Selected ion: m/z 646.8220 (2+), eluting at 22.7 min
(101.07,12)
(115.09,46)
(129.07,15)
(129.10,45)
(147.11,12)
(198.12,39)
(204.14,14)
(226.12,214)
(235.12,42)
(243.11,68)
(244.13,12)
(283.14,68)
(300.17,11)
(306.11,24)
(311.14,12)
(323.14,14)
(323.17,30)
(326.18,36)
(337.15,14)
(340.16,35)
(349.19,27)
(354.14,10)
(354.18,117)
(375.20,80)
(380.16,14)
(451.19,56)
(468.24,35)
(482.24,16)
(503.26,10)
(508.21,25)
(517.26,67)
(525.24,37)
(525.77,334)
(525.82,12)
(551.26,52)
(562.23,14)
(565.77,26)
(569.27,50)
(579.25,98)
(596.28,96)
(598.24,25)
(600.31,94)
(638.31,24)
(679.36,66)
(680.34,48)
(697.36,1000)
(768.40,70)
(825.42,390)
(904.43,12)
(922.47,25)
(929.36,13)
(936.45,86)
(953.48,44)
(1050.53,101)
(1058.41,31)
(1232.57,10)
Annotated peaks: 697.36: y7, 825.42: y9, 525.77: y11^2, 226.12: int. PQ, 354.18: int. PQGA, 1050.53: y11, 579.25: b7-17, 596.28: b7, 600.31: y6, 936.45: y10-17, 375.20: y4, 768.40: y8, 243.11: b3, 283.14: int. PQG, 517.26: y11-17^2, 451.19: b5-17, 551.26: int. PPQGGN, 680.34: y7-17, 129.10: y1-18, 953.48: y10, 198.12: int. PQ-28, 525.24: b6, 340.16: b4, 323.17: int. PPQ, 349.19: y7^2, 508.21: b6-17, 638.31: precursor-17^2, 129.07: b2, 323.14: b4-17, 101.07: a2, 147.11: y1, 244.13: y2-17, 300.17: y3-18, 503.26: y5
Top candidate: AGNPQGAPPQGGNK (confidence 99%)
PTMs: none
Elemental formula: C53H85N19O19
Calculated mass: 1291.6269 Da
Precursor mass error: +2.0 ppm
Backbone bonds with an ion: 10 of 13
Order not fixed by the main ion series: A1-G2, G11-N13

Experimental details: The specimen is from Homo sapiens. Sample conditions: material: stimulated saliva; extract: LysC and trypsin digest; method: nano-LC C18 reversed phase, Q Exactive HF, top12 DDA HCD. Precursor fragmentation: HCD.